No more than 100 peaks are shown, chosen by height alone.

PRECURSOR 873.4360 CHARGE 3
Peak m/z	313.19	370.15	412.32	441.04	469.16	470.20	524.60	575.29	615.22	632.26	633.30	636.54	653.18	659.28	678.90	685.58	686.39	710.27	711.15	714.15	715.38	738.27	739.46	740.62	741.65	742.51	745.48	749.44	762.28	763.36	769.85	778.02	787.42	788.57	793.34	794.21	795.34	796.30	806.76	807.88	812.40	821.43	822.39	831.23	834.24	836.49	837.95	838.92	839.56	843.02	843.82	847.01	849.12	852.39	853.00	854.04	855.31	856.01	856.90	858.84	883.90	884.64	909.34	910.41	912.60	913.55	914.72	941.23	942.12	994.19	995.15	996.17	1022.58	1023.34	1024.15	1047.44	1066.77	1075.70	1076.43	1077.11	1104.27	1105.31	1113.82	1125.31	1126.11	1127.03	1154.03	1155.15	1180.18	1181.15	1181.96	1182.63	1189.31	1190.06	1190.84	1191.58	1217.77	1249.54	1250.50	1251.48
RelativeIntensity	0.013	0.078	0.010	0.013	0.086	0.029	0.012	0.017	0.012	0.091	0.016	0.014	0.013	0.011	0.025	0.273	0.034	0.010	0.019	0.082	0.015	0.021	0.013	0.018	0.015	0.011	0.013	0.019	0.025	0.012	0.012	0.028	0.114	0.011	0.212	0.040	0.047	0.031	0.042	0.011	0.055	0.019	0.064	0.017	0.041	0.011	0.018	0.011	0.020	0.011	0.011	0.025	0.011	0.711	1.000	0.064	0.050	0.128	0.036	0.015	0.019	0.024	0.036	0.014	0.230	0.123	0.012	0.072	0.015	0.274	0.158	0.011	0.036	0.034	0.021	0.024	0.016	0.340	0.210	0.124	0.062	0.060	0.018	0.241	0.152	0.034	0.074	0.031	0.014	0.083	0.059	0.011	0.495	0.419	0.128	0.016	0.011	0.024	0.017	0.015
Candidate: [Carbamidomethyl]-AIQVYYNPDQPPKPGMIDSATQK [favoured]
Neutral mass: 2617.286 Da
Ions assigned:
370.15 b_3
469.16 b_4
470.20 b_4 isotope
632.26 b_5
633.30 b_5 isotope
685.58 y_13^2+
762.28 y_7
763.36 y_7 isotope
793.34 y_21^3+
795.34 b_6
796.30 b_6 isotope
806.76 y_15^2+
909.34 b_7
910.41 b_7 isotope
912.60 y_17^2+
994.19 y_18^2+
1047.44 y_10
1075.70 y_19^2+
1125.31 y_20^2+
1189.31 y_21^2+
1249.54 b_10
1250.50 b_10 isotope

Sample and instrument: Enzyme: trypsin. Which fragmentation method? CID. Fragment m/z values are accurate only to about 0.5.